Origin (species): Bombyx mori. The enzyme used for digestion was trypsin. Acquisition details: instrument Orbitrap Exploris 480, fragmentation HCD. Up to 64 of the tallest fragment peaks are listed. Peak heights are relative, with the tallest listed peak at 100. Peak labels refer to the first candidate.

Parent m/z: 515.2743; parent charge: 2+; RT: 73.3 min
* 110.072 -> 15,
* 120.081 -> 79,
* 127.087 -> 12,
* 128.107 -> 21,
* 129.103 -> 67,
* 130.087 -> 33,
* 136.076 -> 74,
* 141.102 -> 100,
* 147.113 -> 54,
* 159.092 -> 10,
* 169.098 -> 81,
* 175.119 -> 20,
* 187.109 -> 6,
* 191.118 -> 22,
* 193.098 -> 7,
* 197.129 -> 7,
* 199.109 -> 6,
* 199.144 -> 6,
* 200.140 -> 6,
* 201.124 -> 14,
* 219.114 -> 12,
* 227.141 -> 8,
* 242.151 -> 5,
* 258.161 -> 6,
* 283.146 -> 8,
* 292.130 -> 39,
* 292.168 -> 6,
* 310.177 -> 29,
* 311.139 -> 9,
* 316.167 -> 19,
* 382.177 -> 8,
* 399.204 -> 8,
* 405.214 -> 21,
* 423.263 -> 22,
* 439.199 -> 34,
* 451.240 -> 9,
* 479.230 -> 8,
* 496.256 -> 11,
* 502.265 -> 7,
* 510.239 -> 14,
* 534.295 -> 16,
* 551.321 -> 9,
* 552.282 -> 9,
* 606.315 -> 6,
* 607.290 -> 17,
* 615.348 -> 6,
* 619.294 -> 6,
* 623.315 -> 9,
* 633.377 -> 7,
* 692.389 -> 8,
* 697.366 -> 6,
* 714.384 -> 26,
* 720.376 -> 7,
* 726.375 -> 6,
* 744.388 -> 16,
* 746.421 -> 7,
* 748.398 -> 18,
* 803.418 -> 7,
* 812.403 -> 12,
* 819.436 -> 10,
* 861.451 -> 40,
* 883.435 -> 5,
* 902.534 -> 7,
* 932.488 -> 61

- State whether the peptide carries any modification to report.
  No reportable modification.

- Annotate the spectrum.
  - 147.113: y(1)+
- 310.177: y(2)+
- 423.263: y(3)+
- 551.321: y(4)+
- 714.384: y(5)+
- 861.451: y(6)+
- 932.488: y(7)+
- 169.098: b(2)+
- 316.167: b(3)+
- 479.230: b(4)+
- 607.290: b(5)+
- 720.376: b(6)+
- 883.435: b(7)+
- 129.103: y(1)-H2O+
- 130.087: y(1)-NH3+
- 292.168: y(2)-H2O+
- 534.295: y(4)-NH3+
- 697.366: y(5)-NH3+
- 141.102: a(2)+
- 191.118: AF-CO internal
- 219.114: AF internal
- 242.151: QL internal
- 283.146: FY-CO internal
- 292.130: YQ internal
- 311.139: FY internal
- 382.177: AFY internal
- 405.214: YQL internal
- 439.199: FYQ internal
- 510.239: AFYQ internal
- 552.282: FYQL internal
- 120.081: Imm-F
- 136.076: Imm-Y

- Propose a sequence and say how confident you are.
  1. PAFYQLYK	secure

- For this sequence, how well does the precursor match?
  The theoretical m/z is 515.2738, which gives an error of +0.9 ppm.

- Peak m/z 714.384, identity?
  mz=714.384; ion=y(5)+; description=the last 5 residues (YQLYK), charge 1+

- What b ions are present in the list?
  b2, b3, b4, b5, b6 and b7.

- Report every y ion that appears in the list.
  y1, y2, y3, y4, y5, y6 and y7.